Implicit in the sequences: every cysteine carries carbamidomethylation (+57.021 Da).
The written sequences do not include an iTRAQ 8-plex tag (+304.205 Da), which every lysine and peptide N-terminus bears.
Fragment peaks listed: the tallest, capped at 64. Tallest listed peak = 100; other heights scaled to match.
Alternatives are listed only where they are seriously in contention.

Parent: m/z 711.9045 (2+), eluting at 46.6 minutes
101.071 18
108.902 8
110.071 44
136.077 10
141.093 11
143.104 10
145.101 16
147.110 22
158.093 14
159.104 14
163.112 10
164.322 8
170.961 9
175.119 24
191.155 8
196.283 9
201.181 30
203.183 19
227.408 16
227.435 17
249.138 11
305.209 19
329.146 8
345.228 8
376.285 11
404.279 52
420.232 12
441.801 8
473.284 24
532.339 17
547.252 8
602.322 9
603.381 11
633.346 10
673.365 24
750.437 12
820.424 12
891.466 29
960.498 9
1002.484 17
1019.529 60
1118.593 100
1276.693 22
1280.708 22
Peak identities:
175.119  y1
345.228  y3
473.284  y4
602.322  y5
673.365  y6
820.424  y7
891.466  y8
1019.529  y9
404.279  b1
532.339  b2
603.381  b3
750.437  b4
158.093  y1-NH3
1002.484  y9-NH3
376.285  a1
329.146  AEQ internal
101.071  imm(Q)
Top candidate: VQAFAEQLGR
ID confidence: confident
Modifications: only the fixed ones | Formula: C56[13C]7H103N18[15N]O18 | Monoisotopic mass: 1421.7934 Da | Precursor error: +0.8 ppm | Intensity explained: 42% | Bonds covered: 8 of 9 | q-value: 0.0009 | Protein match: Probable D-lactate dehydrogenase, mitochondrial (LDHD, A0A452EBD7) | Position in protein: 430-439 | Taxon: Capra hircus | Observed mass: 1421.794 Da | Residues whose order the peaks leave open: L8-G9

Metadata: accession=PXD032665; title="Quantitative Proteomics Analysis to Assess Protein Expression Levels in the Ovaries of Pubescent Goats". Sample: Capra hircus. Conditions of this sample: strain: Anhui white goat; material: ovary; itraq mix: prepubertal and pubertal ovaries. The peptides come from proteins digested with trypsin. Spectra from Q Exactive HF.